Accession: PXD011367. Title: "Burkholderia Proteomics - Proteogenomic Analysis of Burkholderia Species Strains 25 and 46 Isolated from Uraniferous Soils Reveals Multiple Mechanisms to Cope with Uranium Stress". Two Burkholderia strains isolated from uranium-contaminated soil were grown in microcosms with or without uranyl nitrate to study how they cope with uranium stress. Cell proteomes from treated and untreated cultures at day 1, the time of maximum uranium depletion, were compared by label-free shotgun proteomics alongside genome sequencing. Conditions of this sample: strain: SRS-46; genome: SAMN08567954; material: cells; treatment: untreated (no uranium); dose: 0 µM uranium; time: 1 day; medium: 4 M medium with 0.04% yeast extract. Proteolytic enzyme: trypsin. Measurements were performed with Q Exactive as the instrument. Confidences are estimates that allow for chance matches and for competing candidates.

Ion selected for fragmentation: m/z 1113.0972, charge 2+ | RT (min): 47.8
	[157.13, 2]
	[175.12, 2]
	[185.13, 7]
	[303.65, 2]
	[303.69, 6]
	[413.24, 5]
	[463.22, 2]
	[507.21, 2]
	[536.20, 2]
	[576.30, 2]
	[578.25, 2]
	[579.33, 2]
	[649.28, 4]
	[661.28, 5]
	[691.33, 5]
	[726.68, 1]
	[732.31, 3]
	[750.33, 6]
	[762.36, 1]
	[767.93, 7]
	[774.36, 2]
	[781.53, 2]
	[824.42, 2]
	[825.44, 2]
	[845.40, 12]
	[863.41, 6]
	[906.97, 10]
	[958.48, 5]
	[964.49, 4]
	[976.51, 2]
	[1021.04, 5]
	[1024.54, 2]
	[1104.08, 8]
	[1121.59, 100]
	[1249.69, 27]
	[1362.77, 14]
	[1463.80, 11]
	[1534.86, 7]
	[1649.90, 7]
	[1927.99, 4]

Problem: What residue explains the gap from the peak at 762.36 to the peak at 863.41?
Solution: Spacing 101.05 -> threonine (T), residue mass 101.05.

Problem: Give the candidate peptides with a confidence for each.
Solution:
  ALIDYDATLKPSLSSAGFVTR, confident

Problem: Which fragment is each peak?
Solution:
m/z 1121.59: y11
m/z 1249.69: y12
m/z 1362.77: y13
m/z 845.40: b8-H2O
m/z 1463.80: y14
m/z 906.97: y17(2+)
m/z 1104.08: precursor-H2O(2+)
m/z 1649.90: y16
m/z 1534.86: y15
m/z 185.13: b2
m/z 767.93: y15(2+)
m/z 863.41: b8
m/z 691.33: b6
m/z 1021.04: y19(2+)
m/z 958.48: b9-H2O
m/z 413.24: b4
m/z 1927.99: y18
m/z 964.49: y18(2+)
m/z 175.12: y1
m/z 824.42: y8
m/z 507.21: internal-IDYD
m/z 576.30: b5
m/z 976.51: b9
m/z 157.13: a2
m/z 579.33: y5
m/z 825.44: y16(2+)
m/z 1024.54: y10
m/z 762.36: b7

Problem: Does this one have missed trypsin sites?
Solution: Zero missed sites.

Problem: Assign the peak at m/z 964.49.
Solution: The signal at m/z 964.49 is annotated y18(2+): the last 18 residues (DYDATLKPSLSSAGFVTR), charge 2+.

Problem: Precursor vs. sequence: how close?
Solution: The theoretical value, m/z 1113.0943, yields a relative error of +2.6 ppm.

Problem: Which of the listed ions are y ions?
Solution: y1, y5, y8, y10, y11, y12, y13, y14, y15, y16, y17, y18 and y19.